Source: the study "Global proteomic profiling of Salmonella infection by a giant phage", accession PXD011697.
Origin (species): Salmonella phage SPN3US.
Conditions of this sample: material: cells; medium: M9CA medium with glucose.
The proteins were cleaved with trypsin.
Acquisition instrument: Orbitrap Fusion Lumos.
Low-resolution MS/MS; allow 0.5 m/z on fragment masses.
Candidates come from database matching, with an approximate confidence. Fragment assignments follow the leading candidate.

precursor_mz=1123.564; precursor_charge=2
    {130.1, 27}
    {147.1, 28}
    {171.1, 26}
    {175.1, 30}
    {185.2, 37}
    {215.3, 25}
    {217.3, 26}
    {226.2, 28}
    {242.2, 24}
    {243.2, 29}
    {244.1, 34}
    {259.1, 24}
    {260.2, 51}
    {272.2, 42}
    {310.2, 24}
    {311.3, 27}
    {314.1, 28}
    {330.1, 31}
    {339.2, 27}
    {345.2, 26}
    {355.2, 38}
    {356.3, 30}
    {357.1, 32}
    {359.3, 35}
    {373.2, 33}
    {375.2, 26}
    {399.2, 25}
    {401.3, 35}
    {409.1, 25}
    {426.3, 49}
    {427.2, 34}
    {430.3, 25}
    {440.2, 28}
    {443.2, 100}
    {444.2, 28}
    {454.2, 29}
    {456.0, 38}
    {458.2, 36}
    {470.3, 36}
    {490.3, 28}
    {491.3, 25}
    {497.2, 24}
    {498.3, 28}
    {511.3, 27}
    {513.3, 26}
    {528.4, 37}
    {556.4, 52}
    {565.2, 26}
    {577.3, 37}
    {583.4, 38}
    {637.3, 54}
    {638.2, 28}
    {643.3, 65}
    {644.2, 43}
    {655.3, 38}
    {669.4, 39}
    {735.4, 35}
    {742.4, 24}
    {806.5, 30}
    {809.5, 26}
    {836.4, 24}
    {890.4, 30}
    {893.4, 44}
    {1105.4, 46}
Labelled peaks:
- 147.1: y1+ +K
- 260.2: y2+ +I
- 375.2: y3+ +D
- 490.3: y4+ +N(deam)
- 577.3: y5+ +S
- 806.5: y8+ +TGA
- 893.4: y9+ +S
- 497.2: y10++ +V
- 565.2: y11++ +H
- 185.2: b2+ +LA
- 314.1: b3+ +E
- 443.2: b4+ +E
- 556.4: b5+ +I
- 669.4: b6+ +I
- 130.1: y1-NH3+
- 242.2: y2-H2O+
- 243.2: y2-NH3+
- 444.2: b4+ iso1
Suggested sequence: LAEEIIYGVEHVSTGASN(deam)DIK (prob. 98%)
Elemental formula: C98H156N24O36
Calculated mass: 2245.1114 Da
Matched intensity: 31%
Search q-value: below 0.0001
Residues the ladder does not order: L1-A2, Y7-E10, T14-A16